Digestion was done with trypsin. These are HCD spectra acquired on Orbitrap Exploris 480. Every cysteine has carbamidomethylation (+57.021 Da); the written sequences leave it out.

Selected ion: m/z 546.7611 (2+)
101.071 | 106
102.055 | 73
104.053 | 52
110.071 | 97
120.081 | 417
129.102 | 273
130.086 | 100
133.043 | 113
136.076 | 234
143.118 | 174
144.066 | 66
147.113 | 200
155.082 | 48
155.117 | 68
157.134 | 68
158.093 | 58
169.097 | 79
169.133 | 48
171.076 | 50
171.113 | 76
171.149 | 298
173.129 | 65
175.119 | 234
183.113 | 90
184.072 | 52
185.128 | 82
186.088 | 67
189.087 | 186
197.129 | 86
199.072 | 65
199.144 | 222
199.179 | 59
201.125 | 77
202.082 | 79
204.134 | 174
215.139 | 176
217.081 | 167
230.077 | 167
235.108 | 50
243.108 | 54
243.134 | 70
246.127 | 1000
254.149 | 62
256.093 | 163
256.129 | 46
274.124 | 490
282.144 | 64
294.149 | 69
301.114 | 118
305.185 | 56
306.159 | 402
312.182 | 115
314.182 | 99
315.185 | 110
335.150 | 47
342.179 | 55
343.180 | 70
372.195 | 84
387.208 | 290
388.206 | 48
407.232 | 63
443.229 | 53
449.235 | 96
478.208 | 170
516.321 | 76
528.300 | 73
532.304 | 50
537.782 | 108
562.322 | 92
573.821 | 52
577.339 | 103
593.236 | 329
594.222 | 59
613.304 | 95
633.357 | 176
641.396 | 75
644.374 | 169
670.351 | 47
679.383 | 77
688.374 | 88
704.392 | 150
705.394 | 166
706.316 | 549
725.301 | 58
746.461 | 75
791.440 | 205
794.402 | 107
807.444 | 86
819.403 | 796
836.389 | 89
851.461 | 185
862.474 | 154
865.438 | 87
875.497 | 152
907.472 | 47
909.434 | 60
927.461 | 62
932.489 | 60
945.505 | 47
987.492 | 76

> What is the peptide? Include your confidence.
CLLIDGDMR
Certainty: 0.99

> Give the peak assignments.
- 104.053: immonium M
- 133.043: a1
- 158.093: y1-17
- 175.119: y1
- 246.127: a2
- 274.124: b2
- 306.159: y2
- 387.208: b3
- 478.208: y4
- 593.236: y5
- 706.316: y6
- 819.403: y7
- 932.489: y8
Probable co-eluting peptide: DTGIQAVLM[+15.9949]K/2 at m/z 546.30, with y1 147.113, b2 217.081, y2 294.149, y3 407.232, y5 577.339, y6 705.394, y8 875.497